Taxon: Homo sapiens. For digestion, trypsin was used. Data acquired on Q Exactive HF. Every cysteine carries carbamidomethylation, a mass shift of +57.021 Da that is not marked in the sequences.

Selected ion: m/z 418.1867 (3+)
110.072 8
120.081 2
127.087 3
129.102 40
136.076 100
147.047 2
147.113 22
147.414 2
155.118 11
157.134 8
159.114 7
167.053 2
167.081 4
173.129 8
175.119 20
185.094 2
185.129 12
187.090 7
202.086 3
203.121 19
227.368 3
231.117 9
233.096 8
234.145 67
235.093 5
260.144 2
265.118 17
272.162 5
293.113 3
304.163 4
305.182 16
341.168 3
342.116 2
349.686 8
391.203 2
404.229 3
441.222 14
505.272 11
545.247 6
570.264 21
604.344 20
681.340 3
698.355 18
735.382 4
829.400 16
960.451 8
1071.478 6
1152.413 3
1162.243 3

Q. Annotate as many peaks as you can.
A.
Imm-H	110.072
Imm-Y	136.076
y1	175.119
int. MK	260.144
a2	265.118
b2	293.113
y2	304.163
y5-NH3^2	341.168
y5^2	349.686
y3	441.222
y8^2	545.247
y4	570.264
y5-NH3	681.340
y5	698.355
y6	829.400
y7	960.451
y8-H2O	1071.478

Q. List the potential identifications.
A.
1) YEMMKEHER: 99%

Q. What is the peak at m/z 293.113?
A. m/z 293.113 is identified as b2, representing the first 2 residues (YE), charge 1+.